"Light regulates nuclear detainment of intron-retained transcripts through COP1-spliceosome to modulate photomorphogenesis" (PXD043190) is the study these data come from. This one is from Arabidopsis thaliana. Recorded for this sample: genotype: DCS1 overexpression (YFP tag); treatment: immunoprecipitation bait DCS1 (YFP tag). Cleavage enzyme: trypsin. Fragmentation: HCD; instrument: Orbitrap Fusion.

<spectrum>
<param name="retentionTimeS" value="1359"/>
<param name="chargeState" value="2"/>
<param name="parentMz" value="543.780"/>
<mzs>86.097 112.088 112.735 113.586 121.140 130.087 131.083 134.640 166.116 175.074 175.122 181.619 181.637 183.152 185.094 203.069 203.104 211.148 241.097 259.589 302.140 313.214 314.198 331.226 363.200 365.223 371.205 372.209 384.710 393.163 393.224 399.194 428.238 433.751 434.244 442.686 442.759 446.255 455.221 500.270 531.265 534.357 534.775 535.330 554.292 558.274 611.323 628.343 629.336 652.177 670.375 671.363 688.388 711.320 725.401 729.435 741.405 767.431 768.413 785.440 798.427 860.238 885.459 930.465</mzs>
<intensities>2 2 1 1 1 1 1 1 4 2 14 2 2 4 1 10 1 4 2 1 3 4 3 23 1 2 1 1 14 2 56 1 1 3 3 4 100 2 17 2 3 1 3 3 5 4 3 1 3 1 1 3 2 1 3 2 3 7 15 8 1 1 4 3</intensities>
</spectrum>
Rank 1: SDVPLEDRR
Chance of being right: 0.99
Calculated monoisotopic mass: 1085.5465 Da
Explained intensity: 81%
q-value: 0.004
Peak annotations: 86.097 Imm-L/I; 112.088 Imm-R-17; 175.074 a2; 175.122 y1; 183.152 int. PL-28; 203.069 b2; 211.148 int. PL; 302.140 b3; 313.214 y2-18; 314.198 y2-17; 331.226 y2; 384.710 y6-17^2; 393.224 y6^2; 399.194 b4; 433.751 y7-18^2; 434.244 y7-17^2; 442.759 y7^2; 446.255 y3; 455.221 int. PLED; 500.270 y8^2; 558.274 y4-17; 611.323 int. PLEDR; 670.375 y5-18; 671.363 y5-17; 688.388 y5; 767.431 y6-18; 768.413 y6-17; 785.440 y6